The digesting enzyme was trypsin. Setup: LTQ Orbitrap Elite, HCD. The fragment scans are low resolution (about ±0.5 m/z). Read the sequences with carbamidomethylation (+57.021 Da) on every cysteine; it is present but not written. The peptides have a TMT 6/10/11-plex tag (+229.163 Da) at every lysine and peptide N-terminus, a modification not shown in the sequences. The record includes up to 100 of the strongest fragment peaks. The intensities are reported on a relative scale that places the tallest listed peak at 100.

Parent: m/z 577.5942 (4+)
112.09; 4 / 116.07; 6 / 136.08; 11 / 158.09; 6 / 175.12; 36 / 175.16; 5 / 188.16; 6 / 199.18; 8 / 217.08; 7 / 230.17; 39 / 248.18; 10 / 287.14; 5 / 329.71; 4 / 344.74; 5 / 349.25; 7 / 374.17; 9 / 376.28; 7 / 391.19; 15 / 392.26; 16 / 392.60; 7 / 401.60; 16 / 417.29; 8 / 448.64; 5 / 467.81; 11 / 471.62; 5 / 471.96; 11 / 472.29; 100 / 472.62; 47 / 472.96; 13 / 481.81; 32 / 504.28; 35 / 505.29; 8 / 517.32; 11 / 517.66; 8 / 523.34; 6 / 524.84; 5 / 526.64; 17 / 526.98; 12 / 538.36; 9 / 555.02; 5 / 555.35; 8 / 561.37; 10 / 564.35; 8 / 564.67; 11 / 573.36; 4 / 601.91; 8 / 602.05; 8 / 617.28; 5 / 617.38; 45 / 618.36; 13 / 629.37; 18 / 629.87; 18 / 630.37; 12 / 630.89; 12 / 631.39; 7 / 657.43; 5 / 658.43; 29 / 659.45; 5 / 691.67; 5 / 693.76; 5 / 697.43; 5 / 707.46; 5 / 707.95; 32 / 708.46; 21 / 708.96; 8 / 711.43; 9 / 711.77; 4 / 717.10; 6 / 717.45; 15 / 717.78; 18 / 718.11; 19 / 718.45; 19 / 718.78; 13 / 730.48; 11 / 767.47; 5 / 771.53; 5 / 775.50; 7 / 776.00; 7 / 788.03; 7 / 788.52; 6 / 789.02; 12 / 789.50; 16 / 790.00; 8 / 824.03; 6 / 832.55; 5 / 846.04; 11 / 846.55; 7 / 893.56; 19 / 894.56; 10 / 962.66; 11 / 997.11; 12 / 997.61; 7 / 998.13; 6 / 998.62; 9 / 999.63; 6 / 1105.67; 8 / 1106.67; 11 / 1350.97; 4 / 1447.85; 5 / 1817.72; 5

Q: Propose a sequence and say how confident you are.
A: KEKEPDYILLSER
Confidence: 0.99

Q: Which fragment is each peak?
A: 472.29 b6^3 | 617.38 y5 | 175.12 y1 | 504.28 y4 | 707.95 b6^2 | 893.56 y7 | 526.64 b7^3 | 789.50 b7^2 | 391.19 y3 | 618.36 y5 iso1 | 730.48 y6 | 136.08 Imm-Y | 846.04 b8^2 | 564.67 b8^3 | 894.56 y7 iso1 | 374.17 y3-NH3 | 601.91 b4^2 | 1105.67 y9 | 505.29 y4 iso1 | 158.09 y1-NH3 | 287.14 y2-NH3

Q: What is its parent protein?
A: Double-stranded RNA-binding protein Staufen homolog 2 (Stau2, Q8CJ67), residues 320 to 332.

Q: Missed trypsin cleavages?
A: Missed after K1 and K3; count 2.